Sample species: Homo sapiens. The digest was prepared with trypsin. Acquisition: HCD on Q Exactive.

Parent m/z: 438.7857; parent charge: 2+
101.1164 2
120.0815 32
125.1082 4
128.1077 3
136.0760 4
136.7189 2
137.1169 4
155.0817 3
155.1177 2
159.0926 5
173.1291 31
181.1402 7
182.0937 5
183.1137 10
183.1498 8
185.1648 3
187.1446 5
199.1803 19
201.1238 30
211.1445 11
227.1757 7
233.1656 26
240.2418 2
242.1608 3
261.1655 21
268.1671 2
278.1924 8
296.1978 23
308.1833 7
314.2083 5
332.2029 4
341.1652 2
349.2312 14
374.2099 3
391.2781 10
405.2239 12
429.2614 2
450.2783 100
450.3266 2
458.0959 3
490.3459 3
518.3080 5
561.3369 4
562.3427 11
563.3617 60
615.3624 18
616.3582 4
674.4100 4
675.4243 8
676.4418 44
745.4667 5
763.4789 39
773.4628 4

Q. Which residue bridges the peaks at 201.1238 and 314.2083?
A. The residue matching the gap of 113.0845 is leucine or isoleucine (L/I), residue mass 113.0841.

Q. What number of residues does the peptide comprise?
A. Its length is 8 residues.

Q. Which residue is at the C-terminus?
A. Arginine, i.e. R.

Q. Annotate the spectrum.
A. 450.2783 -> y4, 563.3617 -> y5, 676.4418 -> y6, 763.4789 -> y7, 173.1291 -> a2, 201.1238 -> b2, 296.1978 -> b3-H2O, 261.1655 -> y2-NH3, 199.1803 -> int. LI-CO, 349.2312 -> y3, 183.1137 -> b2-H2O, 278.1924 -> y2, 181.1402 -> y1, 227.1757 -> int. LI, 314.2083 -> b3, 745.4667 -> y7-H2O, 332.2029 -> y3-NH3

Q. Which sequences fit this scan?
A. LSLITAPR[Label:13C(6)]
Match confidence: high, 99%

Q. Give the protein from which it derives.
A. Mitotic interactor and substrate of PLK1 (MISP, Q8IVT2), residues 334 to 341.

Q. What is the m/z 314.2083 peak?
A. Identity of m/z 314.2083: b3 - the first 3 residues (LSL), charge 1+.